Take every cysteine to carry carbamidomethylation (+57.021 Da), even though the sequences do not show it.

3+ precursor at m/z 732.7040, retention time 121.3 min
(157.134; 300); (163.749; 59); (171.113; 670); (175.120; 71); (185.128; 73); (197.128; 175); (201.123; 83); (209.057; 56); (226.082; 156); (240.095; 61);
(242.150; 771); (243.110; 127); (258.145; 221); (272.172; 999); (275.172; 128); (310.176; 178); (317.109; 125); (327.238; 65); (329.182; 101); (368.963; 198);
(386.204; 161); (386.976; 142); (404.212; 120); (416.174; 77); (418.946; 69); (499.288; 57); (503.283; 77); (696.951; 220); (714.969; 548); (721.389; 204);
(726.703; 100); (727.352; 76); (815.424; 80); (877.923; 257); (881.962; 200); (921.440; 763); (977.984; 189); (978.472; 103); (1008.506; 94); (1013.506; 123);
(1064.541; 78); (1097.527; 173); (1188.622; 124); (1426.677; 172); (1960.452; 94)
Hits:
  GLAISGGDVGGSKNFDAFVEQK, 99%
Molecular formula: C96H150N26O33
Mass error: +2.0 ppm
Bond coverage: 10 of 21
Observed mass: 2195.090 Da
Peak labels:
ion	m/z
internal LA-CO	157.134
b2	171.113
internal LA	185.128
internal IS	201.123
b3	242.150
y2-NH3	258.145
y2	275.172
internal SGGD	317.109
internal AISG	329.182
y3-H2O	386.204
y3	404.212
b6	499.288
y4	503.283
y6	721.389
parent-H2O^3+	726.703
y17^2+	877.923
y18^2+	921.440
y19^2+	977.984
y20^2+	1013.506
y9	1097.527

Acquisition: The sample analysed here came from Staphylococcus aureus. Sample conditions: material: cytoplasmic proteins; method: label-free nanoLC-MS/MS. Peptides were produced with trypsin as the protease.